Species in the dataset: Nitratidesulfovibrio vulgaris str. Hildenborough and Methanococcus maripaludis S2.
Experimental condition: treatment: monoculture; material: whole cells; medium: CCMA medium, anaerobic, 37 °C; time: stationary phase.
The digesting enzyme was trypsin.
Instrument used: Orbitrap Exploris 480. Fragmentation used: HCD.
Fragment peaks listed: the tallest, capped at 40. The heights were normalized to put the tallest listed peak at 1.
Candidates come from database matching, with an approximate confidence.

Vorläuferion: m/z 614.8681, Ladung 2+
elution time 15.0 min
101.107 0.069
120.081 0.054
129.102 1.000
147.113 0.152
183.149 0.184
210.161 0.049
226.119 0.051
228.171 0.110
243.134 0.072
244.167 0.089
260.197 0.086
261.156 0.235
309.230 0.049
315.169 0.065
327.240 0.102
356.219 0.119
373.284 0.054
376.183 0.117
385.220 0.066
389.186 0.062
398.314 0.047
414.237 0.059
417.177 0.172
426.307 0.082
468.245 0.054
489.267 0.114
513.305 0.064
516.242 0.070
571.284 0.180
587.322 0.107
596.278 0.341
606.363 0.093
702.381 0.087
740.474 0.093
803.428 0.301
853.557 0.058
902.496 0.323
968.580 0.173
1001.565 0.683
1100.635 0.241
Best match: KVVVTNVIDNK
Match confidence: 99%
Error: +2.4 ppm; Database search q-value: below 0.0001; Source protein: Small ribosomal subunit protein eS8 (rps8e, P61300); Location: 75-85; Species: Methanococcus maripaludis; Observed mass: 1227.722 Da; Order not shown by the fragments: N6-V7
Peak annotations: 147.113 -> y1 | 261.156 -> y2 | 376.183 -> y3 | 489.267 -> y4 | 702.381 -> y6 | 803.428 -> y7 | 902.496 -> y8 | 1001.565 -> y9 | 1100.635 -> y10 | 228.171 -> b2 | 327.240 -> b3 | 426.307 -> b4 | 740.474 -> b7 | 853.557 -> b8 | 968.580 -> b9 | 129.102 -> y1-H2O | 210.161 -> b2-H2O | 309.230 -> b3-H2O | 101.107 -> a1 | 398.314 -> a4 | 315.169 -> internal VTN | 414.237 -> internal VVTN